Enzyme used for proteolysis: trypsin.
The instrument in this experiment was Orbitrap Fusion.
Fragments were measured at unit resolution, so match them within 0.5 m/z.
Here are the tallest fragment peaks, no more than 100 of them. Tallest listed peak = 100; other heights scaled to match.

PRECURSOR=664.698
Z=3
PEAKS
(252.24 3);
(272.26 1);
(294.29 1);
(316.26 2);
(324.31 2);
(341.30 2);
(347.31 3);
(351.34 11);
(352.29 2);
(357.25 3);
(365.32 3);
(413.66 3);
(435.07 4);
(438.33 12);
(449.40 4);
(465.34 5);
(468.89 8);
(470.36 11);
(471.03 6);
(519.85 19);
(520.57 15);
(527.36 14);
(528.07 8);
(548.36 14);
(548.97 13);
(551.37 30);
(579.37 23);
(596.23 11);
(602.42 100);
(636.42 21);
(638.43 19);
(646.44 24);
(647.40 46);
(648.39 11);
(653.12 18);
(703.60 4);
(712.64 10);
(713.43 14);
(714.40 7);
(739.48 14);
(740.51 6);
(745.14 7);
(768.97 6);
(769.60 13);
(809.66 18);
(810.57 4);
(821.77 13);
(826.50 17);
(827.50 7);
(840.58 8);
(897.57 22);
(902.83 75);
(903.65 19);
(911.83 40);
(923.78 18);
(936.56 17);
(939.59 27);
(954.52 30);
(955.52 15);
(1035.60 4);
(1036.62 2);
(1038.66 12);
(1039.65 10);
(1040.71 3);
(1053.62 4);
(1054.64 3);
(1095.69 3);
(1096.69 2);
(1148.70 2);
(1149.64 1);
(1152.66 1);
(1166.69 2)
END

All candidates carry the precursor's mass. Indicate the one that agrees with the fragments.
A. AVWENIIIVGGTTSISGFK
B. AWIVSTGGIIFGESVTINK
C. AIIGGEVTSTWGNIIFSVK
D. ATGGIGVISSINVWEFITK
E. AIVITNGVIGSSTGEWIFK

Choice A, AVWENIIIVGGTTSISGFK. Count the b and y ions that match: 21 for A, 1 for B, 0 for C, 2 for D and 3 for E.

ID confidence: 0.99
Annotation:
mz,ion
294.29,y2+
351.34,y3+
438.33,y4+
551.37,y5+
638.43,y6+
739.48,y7+
840.58,y8+
897.57,y9+
449.40,y9++
954.52,y10+
1053.62,y11+
527.36,y11++
1166.69,y12+
911.83,y17++
357.25,b3+
713.43,b6+
826.50,b7+
939.59,b8+
470.36,b8++
1038.66,b9+
519.85,b9++
1095.69,b10+
548.36,b10++
1152.66,b11+
821.77,b16++
923.78,b18++
936.56,y10-H2O+
468.89,y10-H2O++
1035.60,y11-H2O+
1148.70,y12-H2O+
745.14,y15-H2O++
809.66,y16-H2O++
712.64,b14-H2O++
768.97,b15-H2O++
352.29,y3+ iso1
714.40,b6+ iso1
740.51,y7+ iso1
827.50,b7+ iso1
955.52,y10+ iso1
1054.64,y11+ iso1
1096.69,b10+ iso1
1149.64,y12-H2O+ iso1